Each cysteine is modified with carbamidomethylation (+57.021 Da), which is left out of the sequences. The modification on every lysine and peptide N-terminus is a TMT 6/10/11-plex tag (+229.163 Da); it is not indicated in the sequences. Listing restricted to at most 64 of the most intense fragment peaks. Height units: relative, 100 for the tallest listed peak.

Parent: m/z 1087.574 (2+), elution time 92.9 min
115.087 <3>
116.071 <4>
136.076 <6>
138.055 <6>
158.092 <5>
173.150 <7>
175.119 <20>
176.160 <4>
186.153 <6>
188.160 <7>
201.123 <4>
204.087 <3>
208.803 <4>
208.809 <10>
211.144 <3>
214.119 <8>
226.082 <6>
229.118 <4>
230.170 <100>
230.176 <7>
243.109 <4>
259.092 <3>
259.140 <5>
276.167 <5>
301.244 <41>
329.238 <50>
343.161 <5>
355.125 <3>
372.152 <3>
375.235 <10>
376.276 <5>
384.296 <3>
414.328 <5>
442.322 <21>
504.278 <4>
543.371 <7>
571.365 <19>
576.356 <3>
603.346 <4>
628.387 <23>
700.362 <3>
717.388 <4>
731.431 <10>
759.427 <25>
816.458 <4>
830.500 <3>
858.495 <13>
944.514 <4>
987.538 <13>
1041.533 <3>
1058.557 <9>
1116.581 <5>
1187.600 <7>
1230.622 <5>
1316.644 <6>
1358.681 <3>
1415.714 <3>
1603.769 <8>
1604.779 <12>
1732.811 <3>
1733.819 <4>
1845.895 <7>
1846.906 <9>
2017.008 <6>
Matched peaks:
y1 +R 175.119
y2 +T 276.167
y3 +V 375.235
y4 +E 504.278
y5 +V 603.346
y6 +N 717.388
y7 +V 816.458
y8 +Q 944.514
y9 +N 1058.557
y10 +E 1187.600
y11 +E 1316.644
y12 +V 1415.714
y14 +GM 1603.769
y15 +E 1732.811
y16 +L 1845.895
b1 +V 329.238
b2 +L 442.322
b3 +E 571.365
b4 +G 628.387
b5 +M 759.427
b6 +V 858.495
b7 +E 987.538
b8 +E 1116.581
b9 +N 1230.622
b10 +Q 1358.681
y1-NH3 158.092
y2-NH3 259.140
y6-NH3 700.362
y9-NH3 1041.533
a1 301.244
a2 414.328
a3 543.371
a5 731.431
a6 830.500
VT internal 201.123
VN internal 214.119
VE internal 229.118
NQ internal 243.109
EE internal 259.092
NVE internal 343.161
ENQ internal 372.152
tag ion 230.170
y14 isotope 1604.779
y15 isotope 1733.819
y16 isotope 1846.906
Call: VLEGMVEENQVNVEVTR (99%)
Matched intensity: 84%
Cleavages seen: 16 of 16
Protein match: Desmoglein-2 (DSG2, Q14126)
Position in protein: 276-292
Organism: Homo sapiens
Observed mass: 2173.133 Da

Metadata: The specimen is from Homo sapiens. Recorded for this sample: run type: fraction series; material: cells; fraction: 2. The peptides come from proteins digested with trypsin. Acquisition details: instrument Q Exactive HF, fragmentation HCD.